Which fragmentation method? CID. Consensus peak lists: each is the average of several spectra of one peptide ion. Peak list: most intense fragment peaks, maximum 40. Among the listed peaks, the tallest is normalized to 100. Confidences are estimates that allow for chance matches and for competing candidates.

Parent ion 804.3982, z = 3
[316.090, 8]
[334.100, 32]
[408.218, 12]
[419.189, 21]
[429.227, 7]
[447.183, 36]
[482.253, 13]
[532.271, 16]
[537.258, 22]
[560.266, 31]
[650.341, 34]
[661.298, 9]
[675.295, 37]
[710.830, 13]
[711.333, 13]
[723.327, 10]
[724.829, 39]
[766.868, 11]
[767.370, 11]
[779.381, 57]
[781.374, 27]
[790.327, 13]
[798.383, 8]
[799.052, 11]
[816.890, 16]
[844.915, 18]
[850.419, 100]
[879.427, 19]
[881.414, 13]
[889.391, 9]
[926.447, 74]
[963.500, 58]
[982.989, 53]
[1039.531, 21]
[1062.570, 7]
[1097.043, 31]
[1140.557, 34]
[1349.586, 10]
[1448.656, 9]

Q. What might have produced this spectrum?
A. MSDLIYRPEDEVLAELENFK [99%]

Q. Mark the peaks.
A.
m/z 850.419: y7
m/z 926.447: y15(2+)
m/z 963.500: y8
m/z 779.381: y6
m/z 982.989: y16(2+)
m/z 724.829: b12(2+)
m/z 675.295: b11(2+)
m/z 447.183: b4
m/z 650.341: y5
m/z 1140.557: y19(2+)
m/z 334.100: b3
m/z 1097.043: y18(2+)
m/z 560.266: b5
m/z 781.374: b13(2+)
m/z 537.258: y4
m/z 1039.531: y17(2+)
m/z 419.189: a4
m/z 879.427: b7
m/z 844.915: y14(2+)
m/z 532.271: a5
m/z 816.890: b14(2+)
m/z 881.414: b15(2+)
m/z 482.253: y8(2+)
m/z 408.218: y3
m/z 767.370: y13(2+) isotope
m/z 766.868: y13(2+)
m/z 1349.586: b11
m/z 723.327: b6
m/z 1448.656: b12
m/z 316.090: b3-H2O
m/z 798.383: precursor-H2O(3+)
m/z 1062.570: y9
m/z 429.227: SDLI internal

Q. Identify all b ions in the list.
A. b3, b4, b5, b6, b7, b11, b12, b13, b14 and b15.